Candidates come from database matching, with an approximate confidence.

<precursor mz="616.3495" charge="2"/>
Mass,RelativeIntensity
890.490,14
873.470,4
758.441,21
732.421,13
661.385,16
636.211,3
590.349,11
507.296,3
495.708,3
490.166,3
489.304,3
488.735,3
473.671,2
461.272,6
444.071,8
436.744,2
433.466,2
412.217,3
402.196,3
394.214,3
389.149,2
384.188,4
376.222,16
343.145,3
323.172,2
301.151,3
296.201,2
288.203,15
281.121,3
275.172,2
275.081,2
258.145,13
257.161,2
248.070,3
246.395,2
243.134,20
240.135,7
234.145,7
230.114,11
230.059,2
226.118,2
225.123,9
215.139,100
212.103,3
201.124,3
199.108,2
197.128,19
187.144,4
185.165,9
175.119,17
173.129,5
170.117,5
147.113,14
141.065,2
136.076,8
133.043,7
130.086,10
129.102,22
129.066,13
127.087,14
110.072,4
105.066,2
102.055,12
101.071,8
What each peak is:
y1 +K 147.113
y2 +Q 275.172
y3 +T 376.222
y4 +I 489.304
y5 +T 590.349
y6 +A 661.385
y7 +A 732.421
y9 +GT 890.490
b2 +EI 243.134
y1-H2O 129.102
y1-NH3 130.086
y2-H2O 257.161
y2-NH3 258.145
y9-NH3 873.470
y9-H2O++ 436.744
b2-H2O 225.123
a1 102.055
a2 215.139
int(TQ-H2O) 212.103
int(TQ) 230.114
int(GTAA) 301.151
immonium Q 101.071
Candidate peptides:
  EIVGTAATITQK, probability 0.99
Modified residues: none
Error: +2.0 ppm
Bonds covered: 9 of 11
Measured neutral mass: 1230.684 Da
Stretches of unproven order: E1-I2, G4-T5

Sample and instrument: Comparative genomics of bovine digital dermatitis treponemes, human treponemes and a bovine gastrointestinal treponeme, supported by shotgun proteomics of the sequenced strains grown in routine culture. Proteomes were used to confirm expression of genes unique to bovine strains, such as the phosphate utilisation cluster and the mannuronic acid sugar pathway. Sample details: material: cell pellet. The digesting enzyme was trypsin. Analysis was carried out on Q Exactive.